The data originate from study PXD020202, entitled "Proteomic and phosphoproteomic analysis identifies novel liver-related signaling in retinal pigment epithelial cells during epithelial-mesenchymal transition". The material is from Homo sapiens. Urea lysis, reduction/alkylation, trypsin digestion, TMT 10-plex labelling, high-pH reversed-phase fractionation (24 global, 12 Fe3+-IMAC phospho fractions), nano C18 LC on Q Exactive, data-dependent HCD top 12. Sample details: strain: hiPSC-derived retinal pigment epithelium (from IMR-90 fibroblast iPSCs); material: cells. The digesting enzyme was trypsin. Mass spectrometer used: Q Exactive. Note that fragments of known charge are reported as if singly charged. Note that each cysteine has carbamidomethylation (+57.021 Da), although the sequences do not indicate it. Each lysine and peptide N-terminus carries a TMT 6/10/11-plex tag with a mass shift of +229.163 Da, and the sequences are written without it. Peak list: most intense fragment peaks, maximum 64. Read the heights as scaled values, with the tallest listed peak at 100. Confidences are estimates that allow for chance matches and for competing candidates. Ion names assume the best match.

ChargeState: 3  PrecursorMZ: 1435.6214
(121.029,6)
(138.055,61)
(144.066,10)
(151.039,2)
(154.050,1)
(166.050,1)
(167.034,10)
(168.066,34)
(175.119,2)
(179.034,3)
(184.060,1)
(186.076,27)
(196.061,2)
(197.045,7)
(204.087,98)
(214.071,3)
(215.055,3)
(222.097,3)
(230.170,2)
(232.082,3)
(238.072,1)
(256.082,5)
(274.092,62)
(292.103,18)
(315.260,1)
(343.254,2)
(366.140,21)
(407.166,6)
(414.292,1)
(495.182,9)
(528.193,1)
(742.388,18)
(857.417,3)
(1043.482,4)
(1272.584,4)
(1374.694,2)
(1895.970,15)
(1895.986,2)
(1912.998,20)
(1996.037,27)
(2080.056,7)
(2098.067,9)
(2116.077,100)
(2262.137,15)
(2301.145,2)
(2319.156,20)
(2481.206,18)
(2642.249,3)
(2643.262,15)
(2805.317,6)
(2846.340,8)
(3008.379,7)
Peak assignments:
ion	m/z
y1	175.119
y5	742.388
y6	857.417
y8	1043.482
y10	1272.584
b1	343.254
b2	414.292
a1	315.260
HexNAc fragment oxonium	138.055
HexNAc fragment oxonium	144.066
HexNAc-2H2O oxonium	168.066
HexNAc-H2O oxonium	186.076
HexNAc oxonium	204.087
NeuAc-H2O oxonium	274.092
NeuAc oxonium	292.103
HexHexNAc oxonium	366.140
Hex2HexNAc oxonium	528.193
Y0	1912.998
Y1	2116.077
Y1+Fuc	2262.137
Y2	2319.156
Y3	2481.206
Y4	2643.262
Y5	2805.317
tag ion	230.170
Peptide candidates:
1. LAN[Glycan:HexNAc5Hex4Fuc1NeuAc2]LTQGEDQYYLR (confidence 90%)
Formula: C174[13C]4H283N28[15N]O92
Calculated mass: 4303.8462 Da
Share of listed intensity explained: 79%
Cleavages seen: 7 of 13
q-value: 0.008
Protein: Clusterin (CLU, P10909)
Position in protein: 372-385
Taxon: Homo sapiens
Observed mass: 4303.842 Da